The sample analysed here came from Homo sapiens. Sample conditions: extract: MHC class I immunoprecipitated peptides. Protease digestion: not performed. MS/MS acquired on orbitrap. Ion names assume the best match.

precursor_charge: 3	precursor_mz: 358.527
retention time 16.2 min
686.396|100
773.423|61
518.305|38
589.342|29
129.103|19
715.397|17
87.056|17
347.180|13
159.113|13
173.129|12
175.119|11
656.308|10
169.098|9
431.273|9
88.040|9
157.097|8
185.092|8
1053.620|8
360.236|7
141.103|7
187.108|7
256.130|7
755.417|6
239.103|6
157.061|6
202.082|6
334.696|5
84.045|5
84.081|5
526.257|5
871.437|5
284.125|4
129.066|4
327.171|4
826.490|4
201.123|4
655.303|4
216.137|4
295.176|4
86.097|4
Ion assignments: y1+ (175.119), y3+ (360.236), y4+ (431.273), y5+ (518.305), y6+ (589.342), y6++ (295.176), y7+ (686.396), y8+ (773.423), b2+ (202.082), y7-H2O++ (334.696), y8-H2O+ (755.417), b3-NH3+ (284.125), a1+ (87.056), int AG (129.066), int PA-CO (141.103), int SP-CO (157.097), int SV-CO (159.113), int PA (169.098), int SP (185.092), int SV (187.108), int SPA (256.130), immonium K-NH3 (84.081)
Peptide candidates:
1. NSVSPASAGKR 0.99
Mods: none
Calculated monoisotopic mass: 1072.5625 Da
Cleavages seen: 8 of 10
Species: Homo sapiens
Observed mass: 1072.559 Da
Order not fixed by the main ion series: N1-S2, G9-K10